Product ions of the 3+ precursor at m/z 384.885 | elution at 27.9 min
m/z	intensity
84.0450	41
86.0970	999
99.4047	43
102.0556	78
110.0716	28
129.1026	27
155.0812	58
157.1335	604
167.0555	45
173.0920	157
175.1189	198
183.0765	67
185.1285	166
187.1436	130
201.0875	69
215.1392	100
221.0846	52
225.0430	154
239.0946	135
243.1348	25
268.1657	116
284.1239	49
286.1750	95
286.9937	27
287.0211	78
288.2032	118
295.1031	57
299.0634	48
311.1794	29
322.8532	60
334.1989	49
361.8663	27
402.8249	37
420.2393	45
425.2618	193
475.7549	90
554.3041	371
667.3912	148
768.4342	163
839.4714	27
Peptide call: ALEATIEHIR - firm, 99%
Formula: C50H85N15O16
Calculated monoisotopic mass: 1151.6299 Da
Bond coverage: 8 of 9
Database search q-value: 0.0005
Neutral mass: 1151.633 Da
Fragment matches: 84.0450 = imm E-H2O, 86.0970 = imm L/I, 102.0556 = imm E, 110.0716 = imm H, 155.0812 = AT-H2O internal, 157.1335 = a2, 173.0920 = AT internal, 175.1189 = y1, 183.0765 = EA-H2O internal, 185.1285 = b2, 187.1436 = TI-CO internal, 201.0875 = EA internal, 215.1392 = TI internal, 243.1348 = LE internal, 286.1750 = a3, 288.2032 = y2, 334.1989 = y5++, 420.2393 = y7++, 425.2618 = y3, 475.7549 = y8-H2O++, 554.3041 = y4, 667.3912 = y5, 768.4342 = y6, 839.4714 = y7

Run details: Origin (species): Xenopus laevis. Proteins trypsin-digested overnight, desalted on ZipTip C18; nanoLC (50 cm PepMap C18, 98 min gradient) on Q Exactive Plus, full scan 70,000 resolution, HCD Top20 data-dependent MS/MS. The protease used was trypsin. The instrument in this experiment was Q Exactive Plus.